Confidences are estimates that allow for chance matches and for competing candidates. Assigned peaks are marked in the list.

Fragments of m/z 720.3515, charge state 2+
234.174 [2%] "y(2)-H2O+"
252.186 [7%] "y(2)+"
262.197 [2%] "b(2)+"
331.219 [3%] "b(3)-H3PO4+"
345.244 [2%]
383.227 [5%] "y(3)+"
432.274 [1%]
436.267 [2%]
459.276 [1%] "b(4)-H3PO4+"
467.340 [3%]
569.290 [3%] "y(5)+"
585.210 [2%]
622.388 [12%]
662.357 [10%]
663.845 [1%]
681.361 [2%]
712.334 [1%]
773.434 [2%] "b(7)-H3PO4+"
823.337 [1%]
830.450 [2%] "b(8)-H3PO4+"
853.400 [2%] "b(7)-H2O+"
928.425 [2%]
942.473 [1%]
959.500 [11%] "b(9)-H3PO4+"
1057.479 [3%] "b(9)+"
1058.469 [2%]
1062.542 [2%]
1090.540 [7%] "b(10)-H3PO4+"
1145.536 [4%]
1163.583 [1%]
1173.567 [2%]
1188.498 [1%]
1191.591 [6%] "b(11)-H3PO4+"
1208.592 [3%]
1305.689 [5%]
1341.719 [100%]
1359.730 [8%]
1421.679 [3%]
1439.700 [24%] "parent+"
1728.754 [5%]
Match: R[Label:13C(6)]VS[Phospho]QNSLGEMTK[Label:2H(4)] (90%) or R[Label:13C(6)]VSQNS[Phospho]LGEMTK[Label:2H(4)] (10%)
Positional isomers that this scan does not fully resolve.
PTMs: a heavy SILAC label on R1, phosphorylation on S3 and a SILAC label on K12
Molecular formula: C48[13C]6H93[2H]4N18O23PS
Intensity explained: 31%
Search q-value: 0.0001
Protein match: Kinase D-interacting substrate of 220 kDa (KIDINS220, Q9ULH0)
Position in protein: 880-891
Order not shown by the fragments: R1-V2, S3-L7, G8-E9, T11-K12

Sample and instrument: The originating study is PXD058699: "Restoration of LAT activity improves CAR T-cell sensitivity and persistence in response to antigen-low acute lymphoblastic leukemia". Material from Homo sapiens was analysed. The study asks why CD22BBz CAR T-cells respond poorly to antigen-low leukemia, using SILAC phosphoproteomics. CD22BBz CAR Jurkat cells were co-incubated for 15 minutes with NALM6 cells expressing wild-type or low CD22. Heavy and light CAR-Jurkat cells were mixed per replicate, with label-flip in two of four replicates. The proteins were cleaved with trypsin. Source instrument: Q Exactive HF-X. Fragment m/z values are singly charged equivalents where a charge could be assigned, and as recorded otherwise.